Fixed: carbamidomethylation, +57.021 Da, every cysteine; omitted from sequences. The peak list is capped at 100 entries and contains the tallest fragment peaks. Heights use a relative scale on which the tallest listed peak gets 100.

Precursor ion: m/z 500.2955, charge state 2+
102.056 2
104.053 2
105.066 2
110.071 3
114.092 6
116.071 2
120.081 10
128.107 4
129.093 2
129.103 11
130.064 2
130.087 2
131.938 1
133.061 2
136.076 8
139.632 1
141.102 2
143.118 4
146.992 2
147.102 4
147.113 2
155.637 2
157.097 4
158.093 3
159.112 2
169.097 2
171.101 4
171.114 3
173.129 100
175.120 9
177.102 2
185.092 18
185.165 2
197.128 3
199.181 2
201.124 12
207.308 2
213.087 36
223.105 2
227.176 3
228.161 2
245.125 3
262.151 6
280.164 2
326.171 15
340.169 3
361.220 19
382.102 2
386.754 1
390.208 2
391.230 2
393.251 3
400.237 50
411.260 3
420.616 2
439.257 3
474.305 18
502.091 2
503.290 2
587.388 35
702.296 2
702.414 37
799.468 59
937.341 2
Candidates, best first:
  SIPDLLVSR, 99%
Elemental formula: C44H78N12O14
Calculated mass: 998.5760 Da
Share of listed intensity explained: 77%
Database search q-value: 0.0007
Peptide ends: one end was not made by the enzyme
Peak labels:
y1-NH3: 158.093
a2: 173.129
y1: 175.120
int PD-CO: 185.092
int LL-CO: 199.181
b2: 201.124
int PD: 213.087
int LL: 227.176
y2-NH3: 245.125
y2: 262.151
b3-H2O: 280.164
int IPD: 326.171
y3: 361.220
y7-H2O++: 391.230
y7++: 400.237
int IPDL: 439.257
y4: 474.305
y5: 587.388
y6: 702.414
y7: 799.468

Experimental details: The digestion used trypsin. Acquired on Q Exactive HF with HCD.